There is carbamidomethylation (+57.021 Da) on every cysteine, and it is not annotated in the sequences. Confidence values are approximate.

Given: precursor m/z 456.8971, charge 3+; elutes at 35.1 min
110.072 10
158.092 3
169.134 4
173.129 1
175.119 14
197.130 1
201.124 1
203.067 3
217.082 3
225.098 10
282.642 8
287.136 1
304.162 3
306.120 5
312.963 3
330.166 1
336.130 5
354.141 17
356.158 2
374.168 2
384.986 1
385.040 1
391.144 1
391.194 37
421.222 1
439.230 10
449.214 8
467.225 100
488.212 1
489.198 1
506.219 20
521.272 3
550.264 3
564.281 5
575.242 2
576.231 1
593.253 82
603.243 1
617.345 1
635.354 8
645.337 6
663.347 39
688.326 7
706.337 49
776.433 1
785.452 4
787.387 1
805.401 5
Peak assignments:
110.07	imm H
158.09	y1-NH3
169.13	internal PV-CO
173.13	internal LS-CO
175.12	y1
197.13	internal PV
201.12	internal LS
203.07	internal SD
217.08	internal SE
225.10	b2
282.64	b5(2+)
287.14	y2-NH3
304.16	y2
330.17	internal SEL
336.13	b3-H2O
354.14	b3
374.17	y3-NH3
391.19	y3
439.23	a4
449.21	b4-H2O
467.23	b4
488.21	y4-H2O
489.20	y4-NH3
506.22	y4
564.28	b5
575.24	y5-H2O
576.23	y5-NH3
593.25	y5
635.35	a6
645.34	b6-H2O
663.35	b6
688.33	y6-H2O
706.34	y6
776.43	b7
805.40	y7
Sequences that fit:
1. HSELPVLSDSER (confidence 99%)
Precursor mass error: +1.0 ppm
Share of listed intensity explained: 94%
Source protein: Nuclear pore complex protein Nup88 (NUP88, Q99567)
Protein positions: 648-659
Precursor neutral mass: 1367.669 Da

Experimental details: The sample was taken from Homo sapiens. Fragmented using HCD.